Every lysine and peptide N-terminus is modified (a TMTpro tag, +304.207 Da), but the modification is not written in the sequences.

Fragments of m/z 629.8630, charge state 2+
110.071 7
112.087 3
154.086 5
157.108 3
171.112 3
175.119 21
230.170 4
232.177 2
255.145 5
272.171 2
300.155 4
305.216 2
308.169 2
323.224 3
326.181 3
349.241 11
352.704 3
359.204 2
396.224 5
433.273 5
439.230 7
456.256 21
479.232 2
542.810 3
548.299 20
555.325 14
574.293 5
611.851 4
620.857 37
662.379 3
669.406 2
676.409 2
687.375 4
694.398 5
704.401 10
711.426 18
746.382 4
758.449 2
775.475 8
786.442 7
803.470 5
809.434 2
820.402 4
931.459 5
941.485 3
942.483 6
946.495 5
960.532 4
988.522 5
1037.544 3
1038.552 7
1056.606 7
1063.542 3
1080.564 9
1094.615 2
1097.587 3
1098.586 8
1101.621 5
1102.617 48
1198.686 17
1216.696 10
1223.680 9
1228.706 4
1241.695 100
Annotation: 175.119 is y1 | 359.204 is y3 | 456.256 is y4 | 555.325 is y5 | 711.426 is y6 | 433.273 is b1 | 548.299 is b2 | 704.401 is b3 | 803.470 is b4 | 542.810 is b7++ | 157.108 is y1-H2O | 439.230 is y4-NH3 | 694.398 is y6-NH3 | 809.434 is y7-NH3 | 687.375 is b3-NH3 | 786.442 is b4-NH3 | 676.409 is a3 | 775.475 is a4 | 620.857 is precursor-H2O++ | 112.087 is imm R-NH3 | 305.216 is whole tag
Sequence: QDRVPPSR
Confidence: confident, 98%
Calculated monoisotopic mass: 1257.7114 Da
Mass error: +0.0 ppm
Intensity explained: 37%
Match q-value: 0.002
Species: Mus musculus
Order not fixed by the main ion series: P6-S7

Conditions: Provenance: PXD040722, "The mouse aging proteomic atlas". This sample is of Mus musculus origin. Sample details: strain: C57BL/6J; genotype: wild type; mixed in run: ages 6, 15, 24 and 30 months. Digest: trypsin. The instrument used was Orbitrap Fusion Lumos.